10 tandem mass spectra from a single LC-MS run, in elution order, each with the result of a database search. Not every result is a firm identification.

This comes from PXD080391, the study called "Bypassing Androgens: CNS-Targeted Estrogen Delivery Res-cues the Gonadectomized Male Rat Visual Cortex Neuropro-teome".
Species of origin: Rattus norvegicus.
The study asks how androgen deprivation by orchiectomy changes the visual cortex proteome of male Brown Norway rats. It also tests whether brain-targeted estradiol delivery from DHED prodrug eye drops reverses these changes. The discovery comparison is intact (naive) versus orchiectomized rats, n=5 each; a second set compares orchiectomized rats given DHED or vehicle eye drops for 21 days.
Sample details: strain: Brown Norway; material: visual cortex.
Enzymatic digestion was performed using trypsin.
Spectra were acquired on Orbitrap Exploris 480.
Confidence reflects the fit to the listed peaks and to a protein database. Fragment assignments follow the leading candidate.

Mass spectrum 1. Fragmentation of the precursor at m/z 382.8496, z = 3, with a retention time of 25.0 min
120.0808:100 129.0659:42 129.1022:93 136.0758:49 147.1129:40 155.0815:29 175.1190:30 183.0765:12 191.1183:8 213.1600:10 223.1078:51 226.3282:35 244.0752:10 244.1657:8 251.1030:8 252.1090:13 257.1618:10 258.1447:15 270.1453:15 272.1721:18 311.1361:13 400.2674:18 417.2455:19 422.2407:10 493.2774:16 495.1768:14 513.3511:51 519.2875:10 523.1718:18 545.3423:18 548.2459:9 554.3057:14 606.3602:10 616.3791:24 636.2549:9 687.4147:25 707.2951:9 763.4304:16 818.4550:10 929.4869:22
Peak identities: y1 +K = 147.1129; y3 +FQ = 422.2407; y4 +A = 493.2774; y5 +L = 606.3602; y1-H2O = 129.1022; y2-H2O = 257.1618; y2-NH3 = 258.1447; b4-H2O = 523.1718; b5-H2O = 636.2549; b6-H2O = 707.2951; imm. F = 120.0808
Sequence: EC[Carbamidomethyl]NHLAFQK (99%)
Mods: carbamidomethylation on C2
Formula: C49H75N15O15S
Explained intensity: 36%

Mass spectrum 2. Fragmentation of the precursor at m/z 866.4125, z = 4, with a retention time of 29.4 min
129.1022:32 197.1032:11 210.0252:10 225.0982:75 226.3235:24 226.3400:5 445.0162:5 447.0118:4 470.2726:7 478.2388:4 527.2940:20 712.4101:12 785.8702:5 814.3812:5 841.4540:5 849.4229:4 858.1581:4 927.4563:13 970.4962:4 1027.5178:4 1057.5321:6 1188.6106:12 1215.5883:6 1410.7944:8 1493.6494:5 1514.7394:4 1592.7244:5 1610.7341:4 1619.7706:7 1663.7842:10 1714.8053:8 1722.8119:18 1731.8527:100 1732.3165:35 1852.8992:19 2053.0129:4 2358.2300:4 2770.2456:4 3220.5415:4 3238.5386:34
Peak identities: y4 = 470.2726; y5 +G = 527.2940; y7 +GK = 712.4101; y8 +E = 841.4540; y9 +E = 970.4962; y10 +S = 1057.5321; y12 +GT = 1215.5883; y15^2 +PEE = 785.8702; y16^2 +G = 814.3812; y18 +KP = 1852.8992; y20 +TV = 2053.0129; y26 = 2770.2456; y31 = 3238.5386; y31^2 = 1619.7706; b2 +HS = 225.0982; b5 +PGV = 478.2388; b15 = 1610.7341; y31-H2O = 3220.5415; b14-H2O = 1493.6494; b15-H2O = 1592.7244; a2 = 197.1032
Sequence: HSPGVSKEDSEEQTVKPGPEEGTSEEGKGPPTR (90%)
Mods: none
Formula: C143H228N42O58
Explained intensity: 45%

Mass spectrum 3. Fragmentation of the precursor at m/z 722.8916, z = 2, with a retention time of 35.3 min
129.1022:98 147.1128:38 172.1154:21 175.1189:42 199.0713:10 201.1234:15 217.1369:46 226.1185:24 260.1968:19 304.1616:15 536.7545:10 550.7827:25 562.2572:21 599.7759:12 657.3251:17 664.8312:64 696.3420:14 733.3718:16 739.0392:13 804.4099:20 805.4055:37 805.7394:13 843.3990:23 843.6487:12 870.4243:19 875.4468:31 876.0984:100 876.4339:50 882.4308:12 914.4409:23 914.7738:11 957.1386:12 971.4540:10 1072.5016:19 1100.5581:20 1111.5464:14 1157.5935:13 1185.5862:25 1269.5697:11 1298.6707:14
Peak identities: y1 +K = 147.1128; y2 +L = 260.1968; b8 = 971.4540; b9 +T = 1072.5016; b9^2 = 536.7545; b10 +L = 1185.5862; b11 +L = 1298.6707; y1-H2O = 129.1022; a10 = 1157.5935
Sequence: NSQLERENTLLK (85%)
Mods: none
Formula: C60H105N19O22
Explained intensity: 25%

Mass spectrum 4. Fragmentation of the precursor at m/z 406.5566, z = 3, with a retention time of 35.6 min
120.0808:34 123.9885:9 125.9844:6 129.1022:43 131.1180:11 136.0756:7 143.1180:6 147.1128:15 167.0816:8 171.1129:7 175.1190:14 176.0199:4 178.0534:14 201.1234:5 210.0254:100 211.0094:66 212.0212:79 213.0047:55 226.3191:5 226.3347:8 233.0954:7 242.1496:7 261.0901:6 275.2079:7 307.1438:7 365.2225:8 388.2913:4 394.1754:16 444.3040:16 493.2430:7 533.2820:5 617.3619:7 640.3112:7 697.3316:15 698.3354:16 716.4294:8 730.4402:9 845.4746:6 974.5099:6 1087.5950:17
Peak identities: y1 +K = 147.1128; y2 +K = 275.2079; y3 +I = 388.2913; y5 +ND = 617.3619; y6 +V = 716.4294; y7 +E = 845.4746; b2 +LQ = 242.1496; y1-H2O = 129.1022; b6-H2O = 697.3316
Sequence: LQMEVNDIKK (90%)
Mods: none
Formula: C52H92N14O17S
Explained intensity: 17%

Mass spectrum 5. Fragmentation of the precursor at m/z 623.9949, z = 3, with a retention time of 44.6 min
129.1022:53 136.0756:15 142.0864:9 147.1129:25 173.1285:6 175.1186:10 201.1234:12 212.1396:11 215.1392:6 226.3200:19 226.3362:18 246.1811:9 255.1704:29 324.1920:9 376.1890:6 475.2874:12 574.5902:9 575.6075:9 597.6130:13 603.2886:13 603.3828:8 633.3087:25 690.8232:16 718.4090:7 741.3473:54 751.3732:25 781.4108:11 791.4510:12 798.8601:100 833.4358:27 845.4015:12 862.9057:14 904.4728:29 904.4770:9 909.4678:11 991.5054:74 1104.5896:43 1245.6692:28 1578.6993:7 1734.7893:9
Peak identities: y1 +K = 147.1129; y2 +V = 246.1811; y6 = 781.4108; y7 +Q = 909.4678; b2 +LT = 215.1392; b7 = 751.3732; b7^2 = 376.1890; y1-H2O = 129.1022; imm. Y = 136.0756
Sequence: LTDIHGNPLQYDKEVK (90%)
Mods: none
Formula: C83H132N22O27
Explained intensity: 20%

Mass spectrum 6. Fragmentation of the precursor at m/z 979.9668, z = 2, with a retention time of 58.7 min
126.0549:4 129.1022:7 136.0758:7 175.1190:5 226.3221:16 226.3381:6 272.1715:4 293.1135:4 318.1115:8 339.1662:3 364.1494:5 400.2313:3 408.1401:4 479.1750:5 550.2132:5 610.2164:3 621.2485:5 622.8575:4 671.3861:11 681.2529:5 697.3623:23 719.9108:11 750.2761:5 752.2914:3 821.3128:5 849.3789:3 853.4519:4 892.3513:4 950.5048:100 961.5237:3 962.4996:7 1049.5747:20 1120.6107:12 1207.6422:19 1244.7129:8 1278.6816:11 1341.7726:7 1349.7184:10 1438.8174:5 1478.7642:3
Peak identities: y1 +R = 175.1190; y2 +P = 272.1715; y3 +Q = 400.2313; y6 +PAE = 697.3623; y8 +GV = 853.4519; y9 +P = 950.5048; y10 +V = 1049.5747; y11 +A = 1120.6107; y12 +S = 1207.6422; y13 +A = 1278.6816; y14 +A = 1349.7184; y15 +E = 1478.7642; b3 +MAD = 318.1115; b5 +YE = 610.2164; b6 +A = 681.2529; b7 +A = 752.2914; b8-H2O = 821.3128; b9-H2O = 892.3513; internal YE = 293.1135; internal YEA = 364.1494; internal DYE = 408.1401; internal ADYE = 479.1750; imm. Y = 136.0758
Sequence: MADYEAASAVPGVPAEQPR (99%)
Mods: none
Formula: C84H131N23O29S
Explained intensity: 71%

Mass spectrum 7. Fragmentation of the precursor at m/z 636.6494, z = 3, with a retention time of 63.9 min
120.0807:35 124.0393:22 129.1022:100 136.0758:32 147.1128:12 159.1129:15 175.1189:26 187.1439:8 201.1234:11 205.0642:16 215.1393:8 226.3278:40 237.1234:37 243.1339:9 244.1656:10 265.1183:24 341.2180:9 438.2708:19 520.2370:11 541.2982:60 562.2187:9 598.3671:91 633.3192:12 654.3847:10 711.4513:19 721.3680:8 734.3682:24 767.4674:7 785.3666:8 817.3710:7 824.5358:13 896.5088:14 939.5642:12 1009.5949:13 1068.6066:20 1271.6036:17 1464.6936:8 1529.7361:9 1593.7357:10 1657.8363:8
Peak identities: y1 +R = 175.1189; y12 = 1464.6936; y13 +E = 1593.7357; b11 = 1271.6036; y13-CH4SO = 1529.7361; y14-CH4SO = 1657.8363; a2 = 159.1129
Sequence: SVKEAEDNIREMLM[Oxidation]AR (50%) / SVKEAEDNIREM[Oxidation]LMAR (40%)
Probable second peptide in the scan: GM[Oxidation]EDLIPLVNR (2+), giving b2 = 205.0642; b5 = 562.2187; y5 = 598.3671; y6 = 711.4513; y7 = 824.5358; y8 = 939.5642; y9 = 1068.6066

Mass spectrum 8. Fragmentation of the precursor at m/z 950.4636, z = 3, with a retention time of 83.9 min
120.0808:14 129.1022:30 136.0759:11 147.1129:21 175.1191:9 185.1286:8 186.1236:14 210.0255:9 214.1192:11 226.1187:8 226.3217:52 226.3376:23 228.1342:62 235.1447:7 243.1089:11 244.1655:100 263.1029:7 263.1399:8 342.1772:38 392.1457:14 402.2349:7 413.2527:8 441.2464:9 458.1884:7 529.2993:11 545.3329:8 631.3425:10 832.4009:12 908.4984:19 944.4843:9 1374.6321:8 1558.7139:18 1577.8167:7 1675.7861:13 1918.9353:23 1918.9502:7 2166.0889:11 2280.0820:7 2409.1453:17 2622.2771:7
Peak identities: y1 +K = 147.1129; y2 +P = 244.1655; y5 +TTV = 545.3329; y14 = 1577.8167; y17 +PED = 1918.9353; y21 = 2409.1453; y23 +NV = 2622.2771; b2 +VQ = 228.1342; b3 +N = 342.1772; b4 +V = 441.2464; y1-H2O = 129.1022; a4 = 413.2527; internal NV-CO = 186.1236; internal NV = 214.1192; internal QN = 243.1089; internal DF = 263.1029; internal EDF = 392.1457; internal NVED = 458.1884; imm. F = 120.0808
Sequence: VQNVEDFVPEDGLDRSFLEDTTVPK (90%)
Mods: none
Formula: C125H193N31O45
Explained intensity: 60%

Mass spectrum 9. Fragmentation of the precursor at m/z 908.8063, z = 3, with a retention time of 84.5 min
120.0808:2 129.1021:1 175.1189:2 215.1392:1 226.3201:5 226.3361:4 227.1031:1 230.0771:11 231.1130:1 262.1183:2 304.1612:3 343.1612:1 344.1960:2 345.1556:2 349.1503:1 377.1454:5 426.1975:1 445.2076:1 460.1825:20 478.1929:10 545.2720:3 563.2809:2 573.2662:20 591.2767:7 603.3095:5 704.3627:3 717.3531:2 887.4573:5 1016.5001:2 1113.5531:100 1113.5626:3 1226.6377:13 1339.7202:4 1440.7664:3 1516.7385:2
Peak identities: y1 +R = 175.1189; y13 = 1516.7385
Sequence: STQAAPQVVLNVPETQVTC[Carbamidomethyl]LENGLR (60%)
Probable second peptide in the scan: DNFTLIPEGINGIEER (2+), giving b2 = 230.0771; y2 = 304.1612; b3 = 377.1454; b4 = 478.1929; b5 = 591.2767; y5 = 603.3095; b6 = 704.3627; y6 = 717.3531; y8 = 887.4573; y9 = 1016.5001; y10 = 1113.5531; y11 = 1226.6377; y12 = 1339.7202; y13 = 1440.7664

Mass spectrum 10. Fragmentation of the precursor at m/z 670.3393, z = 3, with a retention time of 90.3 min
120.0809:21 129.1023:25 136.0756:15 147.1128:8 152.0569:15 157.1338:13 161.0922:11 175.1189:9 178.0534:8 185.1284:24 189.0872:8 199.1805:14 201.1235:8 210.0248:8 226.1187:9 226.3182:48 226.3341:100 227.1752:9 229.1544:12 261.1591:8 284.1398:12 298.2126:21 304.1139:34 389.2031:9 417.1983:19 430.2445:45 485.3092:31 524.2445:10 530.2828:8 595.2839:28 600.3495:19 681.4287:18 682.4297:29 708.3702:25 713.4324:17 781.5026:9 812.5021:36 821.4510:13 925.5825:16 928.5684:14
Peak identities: y1 +R = 175.1189; y4 +EGY = 524.2445; y5 +A = 595.2839; y6 +I = 708.3702; y7 +L = 821.4510; imm. Y = 136.0756
Sequence: QDMLDKEISQLIAEGYR (90%)
Mods: none
Formula: C86H141N23O30S
Explained intensity: 13%